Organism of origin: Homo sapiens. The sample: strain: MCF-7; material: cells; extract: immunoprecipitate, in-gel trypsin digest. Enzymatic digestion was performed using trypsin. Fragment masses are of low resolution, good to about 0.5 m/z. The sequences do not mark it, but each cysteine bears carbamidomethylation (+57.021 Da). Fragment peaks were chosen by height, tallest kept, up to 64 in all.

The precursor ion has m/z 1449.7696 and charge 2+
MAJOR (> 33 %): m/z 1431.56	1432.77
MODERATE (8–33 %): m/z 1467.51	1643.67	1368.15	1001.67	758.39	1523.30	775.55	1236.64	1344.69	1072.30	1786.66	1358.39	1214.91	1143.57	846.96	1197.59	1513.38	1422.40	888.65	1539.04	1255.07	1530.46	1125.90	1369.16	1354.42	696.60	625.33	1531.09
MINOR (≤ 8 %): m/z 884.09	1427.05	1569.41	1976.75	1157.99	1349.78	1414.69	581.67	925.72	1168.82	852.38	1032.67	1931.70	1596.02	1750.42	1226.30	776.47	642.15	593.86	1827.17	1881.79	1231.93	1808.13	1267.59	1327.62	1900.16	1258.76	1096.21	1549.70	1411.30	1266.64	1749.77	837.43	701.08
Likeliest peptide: DELILEGNDIE[Methyl]LVSNSAALIQQATTVK (80%)
Annotated peaks: 884.09 is b8, 1001.67 is y9, 1072.30 is y10, 1143.57 is y11, 1157.99 is y22++, 1214.91 is y23++, 1344.69 is y13, 1414.69 is y14-NH3, 1431.56 is y14, 1467.51 is b13, 1530.46 is y15, 1643.67 is y16, 1786.66 is y17, 1881.79 is y18-H2O